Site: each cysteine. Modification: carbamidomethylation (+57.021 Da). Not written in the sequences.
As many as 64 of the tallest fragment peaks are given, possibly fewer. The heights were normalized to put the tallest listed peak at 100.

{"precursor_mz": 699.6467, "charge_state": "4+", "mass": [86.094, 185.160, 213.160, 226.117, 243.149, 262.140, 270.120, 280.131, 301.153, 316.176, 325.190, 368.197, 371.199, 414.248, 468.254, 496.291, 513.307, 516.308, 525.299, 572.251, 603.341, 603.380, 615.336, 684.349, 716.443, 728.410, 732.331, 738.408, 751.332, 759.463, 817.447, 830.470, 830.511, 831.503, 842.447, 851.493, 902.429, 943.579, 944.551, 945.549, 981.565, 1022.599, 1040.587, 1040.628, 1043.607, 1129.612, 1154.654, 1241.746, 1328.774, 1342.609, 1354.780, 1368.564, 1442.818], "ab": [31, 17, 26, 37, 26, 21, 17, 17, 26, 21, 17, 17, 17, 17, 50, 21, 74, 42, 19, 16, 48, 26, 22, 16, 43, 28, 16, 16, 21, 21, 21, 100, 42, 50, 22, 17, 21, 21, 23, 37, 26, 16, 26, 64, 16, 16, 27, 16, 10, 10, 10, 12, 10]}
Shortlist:
1) IVSNVPQLEFLNLSSNPLNLSVLER | confident, 99%
Formula: C125H207N33O39; Explained intensity: 51%; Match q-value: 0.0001; Species: Homo sapiens
Ions assigned:
* 516.31 = y4
* 603.34 = y5
* 716.44 = y6
* 830.47 = y7
* 943.58 = y8
* 1040.63 = y9
* 1154.65 = y10
* 213.16 = b2
* 414.25 = b4
* 513.31 = b5
* 738.41 = b7
* 851.49 = b8
* 1354.78 = b12
* 1022.60 = y9-H2O
* 496.29 = b5-NH3
* 185.16 = a2
* 226.12 = internal-PQ
* 301.15 = internal-VSN
* 325.19 = internal-VPQ
* 371.20 = internal-QLE
* 525.30 = internal-PLNLS
* 86.09 = imm L/I

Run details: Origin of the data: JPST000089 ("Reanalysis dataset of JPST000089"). Organism of origin: Homo sapiens. Sample details: strain: TIG-120; material: dermal fibroblast cells. Digestion enzyme: trypsin. Instrument for these spectra: TripleTOF 5600.